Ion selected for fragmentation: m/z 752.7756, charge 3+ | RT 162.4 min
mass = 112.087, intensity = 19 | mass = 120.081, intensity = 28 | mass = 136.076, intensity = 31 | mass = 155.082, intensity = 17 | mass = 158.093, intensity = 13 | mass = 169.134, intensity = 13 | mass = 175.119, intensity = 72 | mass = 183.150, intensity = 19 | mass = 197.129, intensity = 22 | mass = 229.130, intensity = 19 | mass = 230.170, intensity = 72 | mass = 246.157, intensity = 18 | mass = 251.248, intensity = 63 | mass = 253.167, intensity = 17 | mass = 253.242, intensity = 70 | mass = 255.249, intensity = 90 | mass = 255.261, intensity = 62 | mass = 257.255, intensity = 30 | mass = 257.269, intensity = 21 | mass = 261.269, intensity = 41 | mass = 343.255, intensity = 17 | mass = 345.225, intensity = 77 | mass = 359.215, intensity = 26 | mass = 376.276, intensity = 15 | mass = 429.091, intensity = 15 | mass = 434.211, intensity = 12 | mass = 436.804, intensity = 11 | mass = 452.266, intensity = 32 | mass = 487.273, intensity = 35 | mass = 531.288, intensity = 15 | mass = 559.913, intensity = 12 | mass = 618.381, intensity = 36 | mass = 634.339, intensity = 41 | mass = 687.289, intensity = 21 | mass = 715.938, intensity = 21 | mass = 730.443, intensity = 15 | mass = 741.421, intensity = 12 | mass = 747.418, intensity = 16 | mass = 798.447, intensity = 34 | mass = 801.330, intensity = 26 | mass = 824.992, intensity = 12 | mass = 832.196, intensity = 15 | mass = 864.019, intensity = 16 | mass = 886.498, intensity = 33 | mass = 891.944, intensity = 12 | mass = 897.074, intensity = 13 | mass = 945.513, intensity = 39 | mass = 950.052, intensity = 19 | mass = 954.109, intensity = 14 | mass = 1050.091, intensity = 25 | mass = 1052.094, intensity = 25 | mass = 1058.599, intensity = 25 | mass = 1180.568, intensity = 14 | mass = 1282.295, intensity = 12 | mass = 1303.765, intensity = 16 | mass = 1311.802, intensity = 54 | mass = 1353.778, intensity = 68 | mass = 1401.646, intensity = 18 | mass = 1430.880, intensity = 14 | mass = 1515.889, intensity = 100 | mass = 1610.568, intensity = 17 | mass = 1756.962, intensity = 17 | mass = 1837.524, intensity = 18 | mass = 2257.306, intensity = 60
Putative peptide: (tmt)-EAGFLRPVVIFGPIADVAR - 99%
Mods: a TMT 6/10/11-plex tag on the N-terminus
Elemental formula: C103[13C]4H171N26[15N]O26
Matched intensity: 48%
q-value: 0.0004
Precursor neutral mass: 2255.305 Da
Residues the ladder does not order: A2-G3, P7-V9, P13-I14, A15-D16
Assignments:
112.087 → imm. R-NH3
120.081 → imm. F
155.082 → internal GP
158.093 → y1-NH3
169.134 → internal PV-CO
175.119 → y1
197.129 → internal PV
229.130 → y2-NH3
230.170 → tag ion
246.157 → y2
345.225 → y3
359.215 → b1
452.266 → b6²⁺
487.273 → b3
531.288 → y5
634.339 → b4
741.421 → y7
747.418 → b5
798.447 → y8
886.498 → b6-NH3
945.513 → y9
1058.599 → y10
1311.802 → b10
1353.778 → y13
1515.889 → b12

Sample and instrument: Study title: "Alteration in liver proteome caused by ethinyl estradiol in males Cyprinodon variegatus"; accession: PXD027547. The sample under study is from Cyprinodon variegatus. The digestion used trypsin. MS/MS acquired on LTQ Orbitrap Elite.